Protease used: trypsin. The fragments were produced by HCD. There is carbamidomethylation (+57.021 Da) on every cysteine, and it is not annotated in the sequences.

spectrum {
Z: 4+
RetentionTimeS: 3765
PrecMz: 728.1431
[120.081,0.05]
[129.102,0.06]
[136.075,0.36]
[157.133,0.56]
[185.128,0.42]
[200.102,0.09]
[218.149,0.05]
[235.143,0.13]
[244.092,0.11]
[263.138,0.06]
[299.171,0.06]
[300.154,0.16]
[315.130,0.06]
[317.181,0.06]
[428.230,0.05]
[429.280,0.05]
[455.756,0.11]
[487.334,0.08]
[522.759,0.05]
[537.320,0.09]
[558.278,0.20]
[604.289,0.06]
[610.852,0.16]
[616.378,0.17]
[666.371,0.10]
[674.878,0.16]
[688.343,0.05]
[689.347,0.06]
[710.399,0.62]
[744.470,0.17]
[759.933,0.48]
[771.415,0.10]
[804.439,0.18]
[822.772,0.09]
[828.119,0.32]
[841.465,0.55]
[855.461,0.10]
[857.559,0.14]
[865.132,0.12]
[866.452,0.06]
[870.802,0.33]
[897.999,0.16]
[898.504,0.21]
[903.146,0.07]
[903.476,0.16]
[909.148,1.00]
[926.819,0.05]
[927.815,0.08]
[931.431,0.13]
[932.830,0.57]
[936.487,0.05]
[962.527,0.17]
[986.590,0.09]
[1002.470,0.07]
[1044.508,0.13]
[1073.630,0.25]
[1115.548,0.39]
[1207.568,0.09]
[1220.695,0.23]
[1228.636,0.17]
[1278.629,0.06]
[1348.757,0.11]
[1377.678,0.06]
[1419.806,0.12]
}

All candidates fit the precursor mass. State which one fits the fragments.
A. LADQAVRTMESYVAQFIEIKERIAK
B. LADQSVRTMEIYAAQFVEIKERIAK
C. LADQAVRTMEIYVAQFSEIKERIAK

The peptide is LADQAVRTMEIYVAQFSEIKERIAK (C). Match counts for b and y ions: 21 for A, 13 for B and 30 for C.

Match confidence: confident, 99%
Fragment matches: 120.081 = Imm-F | 129.102 = y1-H2O | 136.075 = Imm-Y | 157.133 = a2 | 185.128 = b2 | 200.102 = int(QA) | 218.149 = y2 | 235.143 = int(YV-CO) | 244.092 = int(DQ) | 263.138 = int(YV) | 299.171 = int(QAV) | 300.154 = b3 | 315.130 = int(ADQ) | 429.280 = y7++ | 487.334 = y4 | 537.320 = y9++ | 558.278 = b10++ | 610.852 = y10++ | 616.378 = y5 | 666.371 = y11-NH3++ | 674.878 = y11++ | 710.399 = y12++ | 744.470 = y6 | 759.933 = y13++ | 771.415 = y19+++ | 804.439 = y20+++ | 828.119 = y21+++ | 841.465 = y14++ | 855.461 = b8 | 857.559 = y7 | 870.802 = y22+++ | 897.999 = y15++ | 898.504 = y15++ iso1 | 909.148 = y23+++ | 932.830 = y24+++ | 962.527 = y16++ | 986.590 = y8 | 1073.630 = y9 | 1115.548 = b10 | 1220.695 = y10 | 1228.636 = b11 | 1348.757 = y11